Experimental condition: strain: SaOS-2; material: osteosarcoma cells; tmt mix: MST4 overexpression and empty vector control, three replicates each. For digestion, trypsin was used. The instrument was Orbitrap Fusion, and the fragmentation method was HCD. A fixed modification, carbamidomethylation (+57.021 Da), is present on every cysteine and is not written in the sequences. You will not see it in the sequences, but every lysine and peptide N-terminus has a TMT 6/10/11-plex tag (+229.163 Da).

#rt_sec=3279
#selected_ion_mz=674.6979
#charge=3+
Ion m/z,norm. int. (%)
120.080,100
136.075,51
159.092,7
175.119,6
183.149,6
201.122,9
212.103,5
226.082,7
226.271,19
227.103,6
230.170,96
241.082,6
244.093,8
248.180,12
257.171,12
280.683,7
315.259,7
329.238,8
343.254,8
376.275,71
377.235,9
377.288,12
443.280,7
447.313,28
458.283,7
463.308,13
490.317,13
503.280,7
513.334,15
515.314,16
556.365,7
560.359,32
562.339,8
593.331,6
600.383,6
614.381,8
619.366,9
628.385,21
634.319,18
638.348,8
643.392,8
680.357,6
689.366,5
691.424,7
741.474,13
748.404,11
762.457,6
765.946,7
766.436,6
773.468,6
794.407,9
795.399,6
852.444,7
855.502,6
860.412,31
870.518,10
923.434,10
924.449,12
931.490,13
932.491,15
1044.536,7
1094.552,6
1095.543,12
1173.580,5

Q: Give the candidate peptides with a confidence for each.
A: LDGLLEENSFDPSK
Match probability: 99%

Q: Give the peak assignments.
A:
376.28	y1
463.31	y2
560.36	y3
280.68	y3^2
343.25	b1
458.28	b2
628.39	b4
741.47	b5
870.52	b6
315.26	a1
120.08	Imm-F
230.17	tag ion

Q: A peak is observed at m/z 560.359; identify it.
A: m/z: 560.359 | Ion: y3 | Description: the last 3 residues (PSK), charge 1+

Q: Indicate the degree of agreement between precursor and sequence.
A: The calculated value is m/z 674.6980, and the resulting error is -0.2 ppm.